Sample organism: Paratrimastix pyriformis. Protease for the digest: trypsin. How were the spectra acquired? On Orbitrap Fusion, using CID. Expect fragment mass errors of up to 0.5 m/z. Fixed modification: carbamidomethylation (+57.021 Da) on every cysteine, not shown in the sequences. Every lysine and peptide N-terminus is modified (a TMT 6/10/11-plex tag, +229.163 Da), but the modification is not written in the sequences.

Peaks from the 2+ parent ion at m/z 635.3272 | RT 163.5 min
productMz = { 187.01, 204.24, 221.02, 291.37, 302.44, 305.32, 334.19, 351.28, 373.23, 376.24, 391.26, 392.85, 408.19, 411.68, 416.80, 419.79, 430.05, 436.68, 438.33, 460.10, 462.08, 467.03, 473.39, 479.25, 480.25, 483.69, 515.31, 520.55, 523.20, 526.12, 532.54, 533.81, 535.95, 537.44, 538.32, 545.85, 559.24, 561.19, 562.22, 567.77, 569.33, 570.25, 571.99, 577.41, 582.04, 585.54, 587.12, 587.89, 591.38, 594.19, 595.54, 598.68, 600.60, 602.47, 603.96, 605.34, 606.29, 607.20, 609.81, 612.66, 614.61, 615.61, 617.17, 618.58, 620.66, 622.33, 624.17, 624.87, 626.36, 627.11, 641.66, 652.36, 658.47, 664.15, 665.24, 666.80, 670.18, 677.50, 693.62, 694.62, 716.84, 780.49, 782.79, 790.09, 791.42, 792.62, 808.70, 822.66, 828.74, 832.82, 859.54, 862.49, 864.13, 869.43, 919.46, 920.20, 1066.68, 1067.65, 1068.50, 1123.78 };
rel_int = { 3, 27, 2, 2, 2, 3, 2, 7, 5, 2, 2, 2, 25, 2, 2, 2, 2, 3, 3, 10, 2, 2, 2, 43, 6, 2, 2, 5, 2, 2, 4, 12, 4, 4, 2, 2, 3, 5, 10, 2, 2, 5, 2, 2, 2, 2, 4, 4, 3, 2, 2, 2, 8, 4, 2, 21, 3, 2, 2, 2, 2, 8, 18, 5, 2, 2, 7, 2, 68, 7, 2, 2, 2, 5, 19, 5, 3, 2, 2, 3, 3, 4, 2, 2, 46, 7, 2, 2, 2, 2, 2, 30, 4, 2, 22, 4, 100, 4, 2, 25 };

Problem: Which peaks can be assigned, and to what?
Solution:
1066.68	b_7
626.36	precursor-H2O(2+)
791.42	b_4
479.25	y_5
862.49	b_5
204.24	y_2
1123.78	b_8
408.19	y_4
919.46	b_6
605.34	b_3
665.24	y_6
792.62	b_4 isotope
351.28	y_3
480.25	y_5 isotope
1067.65	b_7 isotope
606.29	b_3 isotope
187.01	y_2-NH3

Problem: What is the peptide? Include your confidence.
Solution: DFLWAGFGQ
Confidence: high, 99%
Runners-up: none

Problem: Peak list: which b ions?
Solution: b3, b4, b5, b6, b7 and b8.

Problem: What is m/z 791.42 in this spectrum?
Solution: The peak at m/z 791.42 is b_4: the first 4 residues (DFLW), charge 1+.

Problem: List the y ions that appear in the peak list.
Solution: y2, y3, y4, y5 and y6.

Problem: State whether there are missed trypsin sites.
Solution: None present.